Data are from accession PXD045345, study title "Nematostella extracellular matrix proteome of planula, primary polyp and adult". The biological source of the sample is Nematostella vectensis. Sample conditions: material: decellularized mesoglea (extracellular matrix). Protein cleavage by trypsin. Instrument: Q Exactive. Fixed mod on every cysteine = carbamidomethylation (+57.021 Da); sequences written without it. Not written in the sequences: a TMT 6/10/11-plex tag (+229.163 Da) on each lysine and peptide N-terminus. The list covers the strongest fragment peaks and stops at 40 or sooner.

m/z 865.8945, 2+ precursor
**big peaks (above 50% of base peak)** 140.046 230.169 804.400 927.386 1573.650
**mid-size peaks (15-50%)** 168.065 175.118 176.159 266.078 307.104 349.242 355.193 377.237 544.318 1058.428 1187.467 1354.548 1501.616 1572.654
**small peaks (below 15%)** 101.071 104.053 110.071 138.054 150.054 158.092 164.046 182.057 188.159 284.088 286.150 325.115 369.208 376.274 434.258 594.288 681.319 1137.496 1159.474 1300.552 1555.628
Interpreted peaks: 101.071 imm. Q, 104.053 imm. M, 158.092 y(1)-NH3, 175.118 y(1), 230.169 intact tag, 286.150 y(2)-NH3, 349.242 a(1), 377.237 b(1), 434.258 b(2), 544.318 y(4), 594.288 b(3), 681.319 b(4), 804.400 y(6), 927.386 b(6), 1058.428 b(7), 1137.496 y(9), 1159.474 a(8), 1187.467 b(8), 1300.552 b(9), 1354.548 y(11)
First choice: FGCSMDMELQQR (prob. 0.99)
Molecular formula: C68[13C]4H116N19[15N]O23S3
Precursor mass error: -2.6 ppm
Bond coverage: 9 of 11
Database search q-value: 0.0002
Species: Nematostella vectensis
Precursor neutral mass: 1729.774 Da